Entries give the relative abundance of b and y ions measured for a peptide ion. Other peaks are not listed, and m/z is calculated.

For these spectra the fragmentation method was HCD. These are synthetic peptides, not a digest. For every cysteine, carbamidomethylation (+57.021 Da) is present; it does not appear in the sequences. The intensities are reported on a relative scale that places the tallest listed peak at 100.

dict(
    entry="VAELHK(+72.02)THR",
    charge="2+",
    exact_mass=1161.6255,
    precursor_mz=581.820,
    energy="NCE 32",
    data=[(171.113, 72, "b2"), (175.119, 81, "y1"), (300.155, 65, "b3"), (312.178, 17, "y2"), (375.704, 63, "y5^2+"), (375.711, 63, "b6^2+"), (413.226, 37, "y3"), (432.246, 31, "y6^2+"), (496.767, 20, "y7^2+"), (532.286, 55, "y8^2+"), (550.298, 18, "b5"), (613.342, 73, "y4"), (750.401, 100, "y5"), (750.414, 100, "b6"), (851.462, 3, "b7"), (863.485, 11, "y6"), (988.521, 11, "b8"), (992.527, 16, "y7")]
)

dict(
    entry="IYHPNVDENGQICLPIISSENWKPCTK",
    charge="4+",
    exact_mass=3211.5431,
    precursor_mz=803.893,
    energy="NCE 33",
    data=[(147.113, 10, "y1"), (248.160, 5, "y2"), (277.155, 11, "b2"), (408.191, 6, "y3"), (414.214, 38, "b3"), (420.206, 7, "b7^2+"), (484.727, 4, "b8^2+"), (505.244, 90, "y4"), (520.601, 11, "y13^3+"), (541.749, 8, "b9^2+"), (570.259, 18, "b10^2+"), (618.788, 8, "y10^2+"), (625.309, 9, "b5"), (633.339, 25, "y5"), (634.289, 8, "b11^2+"), (675.330, 31, "y11^2+"), (690.831, 8, "b12^2+"), (724.378, 18, "b6"), (731.872, 7, "y12^2+"), (780.398, 100, "y13^2+"), (819.418, 8, "y6"), (836.940, 18, "y14^2+"), (839.405, 27, "b7"), (916.955, 22, "y15^2+"), (933.461, 14, "y7"), (968.447, 25, "b8"), (973.497, 8, "y16^2+"), (1062.504, 10, "y8"), (1082.490, 14, "b9"), (1139.512, 17, "b10"), (1149.536, 15, "y9"), (1236.568, 63, "y10"), (1267.570, 38, "b11"), (1349.652, 34, "y11"), (1351.649, 6, "y23^2+"), (1380.654, 10, "b12"), (1462.736, 7, "y12"), (1559.789, 28, "y13")]
)

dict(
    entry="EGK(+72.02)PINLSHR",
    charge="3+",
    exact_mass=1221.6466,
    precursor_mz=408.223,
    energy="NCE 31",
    data=[(156.593, 2, "y2^2+"), (175.119, 41, "y1"), (194.097, 1, "b3^2+"), (200.109, 6, "y3^2+"), (242.624, 1, "b4^2+"), (256.651, 5, "y4^2+"), (299.166, 1, "b5^2+"), (312.178, 17, "y2"), (313.672, 10, "y5^2+"), (356.187, 1, "b6^2+"), (370.214, 7, "y6^2+"), (387.187, 24, "b3"), (399.210, 73, "y3"), (418.741, 100, "y7^2+"), (512.294, 34, "y4"), (518.799, 7, "y8^2+"), (547.309, 3, "y9^2+"), (597.324, 3, "b5"), (626.337, 96, "y5"), (711.367, 2, "b6"), (739.421, 21, "y6"), (836.474, 4, "y7")]
)

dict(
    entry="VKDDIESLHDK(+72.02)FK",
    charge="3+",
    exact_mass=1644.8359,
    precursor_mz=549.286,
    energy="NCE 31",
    data=[(147.113, 41, "y1"), (228.171, 18, "b2"), (294.181, 18, "y2"), (343.198, 9, "b3"), (373.695, 26, "y5^2+"), (430.237, 8, "y6^2+"), (458.225, 4, "b4"), (473.753, 16, "y7^2+"), (494.297, 25, "y3"), (519.267, 1, "b9^2+"), (538.275, 18, "y8^2+"), (571.309, 1, "b5"), (576.780, 3, "b10^2+"), (594.817, 22, "y9^2+"), (609.324, 40, "y4"), (652.330, 25, "y10^2+"), (676.838, 3, "b11^2+"), (700.351, 1, "b6"), (709.844, 100, "y11^2+"), (746.383, 46, "y5"), (750.372, 1, "b12^2+"), (773.891, 28, "y12^2+"), (787.383, 5, "b7"), (859.467, 13, "y6"), (900.467, 1, "b8"), (946.499, 37, "y7"), (1075.542, 20, "y8"), (1152.553, 1, "b10"), (1188.626, 1, "y9"), (1303.653, 1, "y10"), (1418.680, 1, "y11")]
)

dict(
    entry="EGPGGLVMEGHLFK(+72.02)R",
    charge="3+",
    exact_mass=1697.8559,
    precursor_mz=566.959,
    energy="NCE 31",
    data=[(175.119, 40, "y1"), (187.071, 10, "b2"), (375.235, 23, "y2"), (386.727, 14, "y5^2+"), (415.238, 19, "y6^2+"), (479.759, 15, "y7^2+"), (511.251, 1, "b6"), (522.303, 48, "y3"), (545.279, 60, "y8^2+"), (594.813, 61, "y9^2+"), (635.388, 100, "y4"), (651.355, 22, "y10^2+"), (679.866, 24, "y11^2+"), (708.377, 70, "y12^2+"), (741.360, 6, "b8"), (756.903, 5, "y13^2+"), (772.446, 10, "y5"), (829.468, 35, "y6"), (870.403, 1, "b9"), (958.510, 34, "y7"), (1089.551, 27, "y8"), (1188.619, 8, "y9"), (1415.746, 1, "y12")]
)